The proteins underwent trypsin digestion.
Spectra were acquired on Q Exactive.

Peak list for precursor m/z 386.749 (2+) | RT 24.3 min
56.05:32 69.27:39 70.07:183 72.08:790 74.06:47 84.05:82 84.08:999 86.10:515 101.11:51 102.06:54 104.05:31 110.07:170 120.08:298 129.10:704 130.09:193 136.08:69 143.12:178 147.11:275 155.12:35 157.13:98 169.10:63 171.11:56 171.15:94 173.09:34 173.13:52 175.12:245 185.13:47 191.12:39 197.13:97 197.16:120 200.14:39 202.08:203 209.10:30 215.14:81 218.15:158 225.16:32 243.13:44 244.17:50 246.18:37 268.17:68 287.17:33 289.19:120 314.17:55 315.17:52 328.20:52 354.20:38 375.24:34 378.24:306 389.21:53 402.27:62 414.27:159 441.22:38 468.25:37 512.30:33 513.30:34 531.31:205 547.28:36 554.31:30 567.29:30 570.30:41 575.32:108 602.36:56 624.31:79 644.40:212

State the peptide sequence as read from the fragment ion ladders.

The precursor at m/z 386.749 with charge 2+ has a neutral mass of 771.483 Da.

Stepping through the y ions from the C-terminus, beginning from water plus a proton (19.018):
y1 147.11: +128.09 = K
y2 218.15: +71.04 = A
y3 289.19: +71.04 = A
y4 402.27: +113.08 = L/I
y5 531.31: +129.04 = E
y6 644.40: +113.09 = L/I
From: last y ion; to: whole peptide (MH+); difference: 128.09 = K

Assigned peptide KIEIAAK, theoretical mass 771.485 Da. The mass differences alone cannot distinguish L from I.

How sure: secure, 99%
Annotation:
ion	m/z
y1	147.11
y2	218.15
y3	289.19
y4	402.27
y5	531.31
y6	644.40
y1-H2O	129.10
y1-NH3	130.09
y2-H2O	200.14
y5-H2O	513.30
b2-NH3	225.16
b3-NH3	354.20
a1	101.11
precursor-NH3^2+	378.24
internal EIA	314.17
imm(E-H2O)	84.05
imm(K-NH3)	84.08
imm(L/I)	86.10
imm(E)	102.06